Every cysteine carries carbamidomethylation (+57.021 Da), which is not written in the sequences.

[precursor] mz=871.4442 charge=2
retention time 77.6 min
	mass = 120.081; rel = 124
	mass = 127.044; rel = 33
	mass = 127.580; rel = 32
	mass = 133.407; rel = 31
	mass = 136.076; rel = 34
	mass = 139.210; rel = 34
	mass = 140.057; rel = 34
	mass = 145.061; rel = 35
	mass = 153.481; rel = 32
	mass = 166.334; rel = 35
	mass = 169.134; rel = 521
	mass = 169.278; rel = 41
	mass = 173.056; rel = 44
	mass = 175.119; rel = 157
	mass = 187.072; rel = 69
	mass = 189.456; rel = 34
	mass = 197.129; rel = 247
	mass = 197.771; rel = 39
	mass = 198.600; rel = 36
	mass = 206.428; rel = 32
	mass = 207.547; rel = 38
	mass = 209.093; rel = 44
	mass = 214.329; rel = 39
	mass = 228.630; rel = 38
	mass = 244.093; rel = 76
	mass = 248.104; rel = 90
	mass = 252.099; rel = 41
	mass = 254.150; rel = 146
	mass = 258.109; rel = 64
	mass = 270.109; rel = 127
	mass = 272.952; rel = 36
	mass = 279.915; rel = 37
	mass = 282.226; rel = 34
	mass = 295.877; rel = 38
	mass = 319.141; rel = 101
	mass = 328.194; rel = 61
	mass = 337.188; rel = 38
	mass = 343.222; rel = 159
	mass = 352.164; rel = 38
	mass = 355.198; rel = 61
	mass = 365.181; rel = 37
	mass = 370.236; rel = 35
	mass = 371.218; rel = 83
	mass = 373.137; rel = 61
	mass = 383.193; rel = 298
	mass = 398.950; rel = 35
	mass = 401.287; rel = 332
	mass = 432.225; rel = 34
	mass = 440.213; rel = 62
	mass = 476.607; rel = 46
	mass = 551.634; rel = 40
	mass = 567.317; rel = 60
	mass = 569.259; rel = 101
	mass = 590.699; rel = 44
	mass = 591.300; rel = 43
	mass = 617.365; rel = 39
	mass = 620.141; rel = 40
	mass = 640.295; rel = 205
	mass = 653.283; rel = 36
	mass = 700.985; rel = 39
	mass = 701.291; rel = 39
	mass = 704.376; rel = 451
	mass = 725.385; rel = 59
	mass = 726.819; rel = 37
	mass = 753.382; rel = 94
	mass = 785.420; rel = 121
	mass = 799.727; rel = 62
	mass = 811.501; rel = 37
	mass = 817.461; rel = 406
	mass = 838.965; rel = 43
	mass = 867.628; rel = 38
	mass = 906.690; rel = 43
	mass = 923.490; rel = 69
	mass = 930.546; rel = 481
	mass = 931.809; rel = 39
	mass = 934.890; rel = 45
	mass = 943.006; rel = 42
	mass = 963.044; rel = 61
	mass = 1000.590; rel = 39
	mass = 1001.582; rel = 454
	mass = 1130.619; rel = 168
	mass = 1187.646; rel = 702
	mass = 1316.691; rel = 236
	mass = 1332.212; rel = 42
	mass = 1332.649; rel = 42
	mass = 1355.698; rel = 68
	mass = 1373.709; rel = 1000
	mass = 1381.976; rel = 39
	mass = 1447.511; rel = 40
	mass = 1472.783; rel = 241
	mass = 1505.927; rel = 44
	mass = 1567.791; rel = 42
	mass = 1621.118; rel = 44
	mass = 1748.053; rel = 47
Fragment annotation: {"a1": 145.061, "PV-CO internal": 169.134, "b1": 173.056, "y1": 175.119, "GE internal": 187.072, "PV internal": 197.129, "GEG internal": 244.093, "b2-H2O": 252.099, "PVG internal": 254.150, "GEA internal": 258.109, "b2": 270.109, "GEGE internal": 373.137, "PVGE internal": 383.193, "y3": 401.287, "PVGEG internal": 440.213, "PVGEGE internal": 569.259, "y6": 704.376, "y15²⁺": 785.420, "y7": 817.461, "y8": 930.546, "y9": 1001.582, "y10": 1130.619, "y11": 1187.646, "y12": 1316.691, "y13-H2O": 1355.698, "y13": 1373.709, "y14": 1472.783}
Top candidate: (carb)-EPVGEGEALLGMDLLR, near certain, 99%
Modifications: carbamylation on the N-terminus | Chemical formula: C74H124N20O26S | Monoisotopic mass: 1740.8716 Da | Cleavages seen: 12 of 15 | From protein: Secernin-2 (SCRN2, Q96FV2) | Measured neutral mass: 1740.874 Da | Stretches of unproven order: G11-D13

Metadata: The sample derives from Homo sapiens. Recorded for this sample: clinical group: histologically normal; time: adult; material: CD4+ T cells; extract: basic reversed-phase peptide fractionation; method: basic reversed-phase fractionation, LTQ Orbitrap Elite; fraction: 10. Protein cleavage by trypsin. Fragmented by HCD.